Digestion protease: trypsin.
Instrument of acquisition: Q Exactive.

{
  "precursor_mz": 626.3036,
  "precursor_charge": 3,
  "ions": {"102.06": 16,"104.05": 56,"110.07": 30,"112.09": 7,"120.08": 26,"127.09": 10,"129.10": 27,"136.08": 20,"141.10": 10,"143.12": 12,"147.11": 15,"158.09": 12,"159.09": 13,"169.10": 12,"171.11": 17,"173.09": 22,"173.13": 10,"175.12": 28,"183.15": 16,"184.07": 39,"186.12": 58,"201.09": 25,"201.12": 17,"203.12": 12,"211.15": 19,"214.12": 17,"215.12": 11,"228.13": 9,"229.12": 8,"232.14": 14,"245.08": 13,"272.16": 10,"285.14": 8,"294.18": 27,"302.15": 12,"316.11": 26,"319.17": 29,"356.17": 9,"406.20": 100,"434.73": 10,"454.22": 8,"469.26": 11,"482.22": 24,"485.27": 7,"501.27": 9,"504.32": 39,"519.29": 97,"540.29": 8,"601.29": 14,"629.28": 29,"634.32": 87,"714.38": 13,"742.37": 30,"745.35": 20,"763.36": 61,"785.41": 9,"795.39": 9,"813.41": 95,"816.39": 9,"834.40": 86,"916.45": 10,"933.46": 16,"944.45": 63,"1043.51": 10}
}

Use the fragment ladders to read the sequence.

The precursor's neutral mass is 1875.889 Da, given m/z 626.3036 and charge 3+.

y-ion ladder, read starting at the C-terminus, from H2O plus a proton (19.018):
y1 175.12: +156.10 = R
y2 232.14: +57.02 = G
y3 319.17: +87.03 = S
y4 406.20: +87.03 = S
y5 519.29: +113.09 = L/I
y6 634.32: +115.03 = D
y7 763.36: +129.04 = E
y8 834.40: +71.04 = A
y9 933.46: +99.06 = V
From the final y ion to the whole peptide (MH+): 943.44 = a stretch of undetermined residues

b ions in order from the N-terminus, measured from a proton (1.007):
b(n) 482.22: +481.21 = a stretch of undetermined residues
b(n) 629.28: +147.06 = F
b(n) 742.37: +113.09 = L/I
b(n) 813.41: +71.04 = A
b(n) 944.45: +131.04 = M
b(n) 1043.51: +99.06 = V

Putting the steps together: <481.21>FLAMVAEDLSSGR. This is not a full sequence. Read L as L or I.

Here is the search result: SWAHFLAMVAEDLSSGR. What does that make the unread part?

SWAH weighs 481.207, for the gap of 481.21.
The whole peptide comes to 1875.894 Da, against 1875.889 measured.

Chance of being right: 99%
Identified fragments: y1 +R (175.12), y2 +G (232.14), y3 +S (319.17), y4 +S (406.20), y5 +L (519.29), y6 +D (634.32), y7 +E (763.36), y8 +A (834.40), y9 +V (933.46), b4 (482.22), b5 +F (629.28), b6 +L (742.37), b7 +A (813.41), b8 +M (944.45), b9 +V (1043.51), y1-NH3 (158.09), y2-NH3 (215.12), y3-NH3 (302.15), y5-H2O (501.27), y7-H2O (745.35), y8-H2O (816.39), y9-NH3 (916.45), b7-H2O (795.39), a4 (454.22), a5 (601.29), a6 (714.38), a7 (785.41), internal-VA-CO (143.12), internal-VA (171.11), internal-AE-CO (173.09), internal-LS-CO (173.13), internal-AE (201.09), internal-LS (201.12), internal-DL (229.12), internal-ED (245.08), internal-HF (285.14), internal-AED (316.11), internal-AHF (356.17), internal-AHFL (469.26), imm(E) (102.06), imm(M) (104.05), imm(H) (110.07), imm(R-NH3) (112.09), imm(F) (120.08), imm(W) (159.09)